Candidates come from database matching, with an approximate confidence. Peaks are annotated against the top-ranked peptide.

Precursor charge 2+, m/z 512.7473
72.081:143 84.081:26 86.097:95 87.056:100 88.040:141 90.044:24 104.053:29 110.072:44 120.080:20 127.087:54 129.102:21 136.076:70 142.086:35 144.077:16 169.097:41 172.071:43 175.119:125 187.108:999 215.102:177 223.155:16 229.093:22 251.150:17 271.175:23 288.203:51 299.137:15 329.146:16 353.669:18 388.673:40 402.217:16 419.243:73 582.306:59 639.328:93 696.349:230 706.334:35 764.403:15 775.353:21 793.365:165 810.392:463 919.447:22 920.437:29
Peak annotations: 72.081 immonium V, 86.097 immonium L/I, 87.056 immonium N, 88.040 a_1, 104.053 immonium M, 136.076 immonium Y, 144.077 internal NG-CO, 172.071 internal NG, 175.119 y_1, 187.108 a_2, 215.102 b_2, 229.093 internal NGG, 271.175 y_2-NH3, 288.203 y_2, 329.146 b_3, 402.217 y_3-NH3, 419.243 y_3, 582.306 y_4, 639.328 y_5, 696.349 y_6, 793.365 y_7-NH3, 810.392 y_7
Candidate: DVNGGYMLR [near certain, 99%]
PTMs: none
Molecular formula: C43H69N13O14S
Mass error: -0.7 ppm
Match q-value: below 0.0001
Residues the ladder does not order: D1-V2

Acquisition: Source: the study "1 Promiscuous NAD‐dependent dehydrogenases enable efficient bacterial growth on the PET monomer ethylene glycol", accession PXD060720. Sample organism: Paracoccus denitrificans SD1. The study asks which enzymes let Paracoccus denitrificans grow on the PET monomer ethylene glycol. Label-free whole-cell proteomics compared cells grown on ethylene glycol with cells grown on glyoxylate, and also profiled laboratory-evolved strains grown on ethylene glycol. Sample details: material: cells. Proteolysis: trypsin. MS/MS on Orbitrap Exploris 480, fragmentation by HCD.